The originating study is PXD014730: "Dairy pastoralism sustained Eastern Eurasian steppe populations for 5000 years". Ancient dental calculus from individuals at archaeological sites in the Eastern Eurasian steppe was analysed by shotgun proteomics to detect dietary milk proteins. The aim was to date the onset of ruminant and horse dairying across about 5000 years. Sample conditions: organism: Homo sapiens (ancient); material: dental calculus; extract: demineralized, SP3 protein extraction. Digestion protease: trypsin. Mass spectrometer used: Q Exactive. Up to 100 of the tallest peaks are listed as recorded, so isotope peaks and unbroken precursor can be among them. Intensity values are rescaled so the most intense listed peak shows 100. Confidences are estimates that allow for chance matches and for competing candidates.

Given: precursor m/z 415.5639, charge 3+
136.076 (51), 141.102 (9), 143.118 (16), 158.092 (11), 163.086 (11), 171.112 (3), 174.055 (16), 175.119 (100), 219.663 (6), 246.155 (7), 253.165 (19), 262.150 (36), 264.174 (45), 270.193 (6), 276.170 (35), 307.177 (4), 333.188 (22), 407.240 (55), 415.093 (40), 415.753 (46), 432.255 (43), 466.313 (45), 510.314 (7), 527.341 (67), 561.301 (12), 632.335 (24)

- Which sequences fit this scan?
  LRPVM(+15.99)AEVSAR - 0.99

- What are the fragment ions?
  175.119: y1
246.155: y2
333.188: y3
432.255: y4
561.301: y5
632.335: y6
270.193: b2
466.313: b4
307.177: b5^2+
158.092: y1-NH3
253.165: b2-NH3